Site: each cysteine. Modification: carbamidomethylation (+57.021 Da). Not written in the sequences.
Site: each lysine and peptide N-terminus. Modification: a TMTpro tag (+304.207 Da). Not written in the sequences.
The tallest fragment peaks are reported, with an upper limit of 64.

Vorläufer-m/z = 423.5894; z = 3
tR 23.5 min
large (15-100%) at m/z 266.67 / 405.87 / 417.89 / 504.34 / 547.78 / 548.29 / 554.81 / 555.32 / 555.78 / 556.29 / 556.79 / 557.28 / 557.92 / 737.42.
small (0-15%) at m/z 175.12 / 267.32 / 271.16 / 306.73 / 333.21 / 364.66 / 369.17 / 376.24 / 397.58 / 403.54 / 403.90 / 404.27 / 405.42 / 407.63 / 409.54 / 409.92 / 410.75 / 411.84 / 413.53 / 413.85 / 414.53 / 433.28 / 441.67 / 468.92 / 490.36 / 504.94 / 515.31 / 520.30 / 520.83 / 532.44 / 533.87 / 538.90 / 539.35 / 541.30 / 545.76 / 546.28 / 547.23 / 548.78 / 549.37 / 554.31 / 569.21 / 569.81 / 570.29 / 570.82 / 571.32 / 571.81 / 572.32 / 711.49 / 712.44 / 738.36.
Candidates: {"ARPVHAASR": "99%"}
Mass error: +2.3 ppm
Explained intensity: 27%
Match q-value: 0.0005
Protein match: Peptidase M14 domain-containing protein (KY5_2482, A0A291Q6T9)
Fragment ions:
417.89,parent-H2O 3+
547.78,b8 2+
266.67,b2 2+
737.42,y7
504.34,b7 2+ or a2
404.27,y4
541.30,y5
538.90,b8-H2O 2+
271.16,y5 2+
468.92,b6 2+
175.12,y1
738.36,y7 13C
369.17,y7 2+
376.24,b1
433.28,b5 2+
532.44,b2
515.31,b2-NH3
333.21,y3
405.42,y4 13C

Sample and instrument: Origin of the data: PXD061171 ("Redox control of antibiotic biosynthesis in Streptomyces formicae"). Source organism: Streptomyces formicae. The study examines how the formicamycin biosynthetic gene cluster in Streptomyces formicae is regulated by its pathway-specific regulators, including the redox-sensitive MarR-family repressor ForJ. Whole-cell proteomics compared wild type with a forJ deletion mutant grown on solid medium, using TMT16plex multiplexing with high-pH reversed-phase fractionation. Proteins were cut into peptides with trypsin. Spectra from Orbitrap Eclipse, fragmentation method CID. MS2 resolution: low (0.5 m/z tolerance).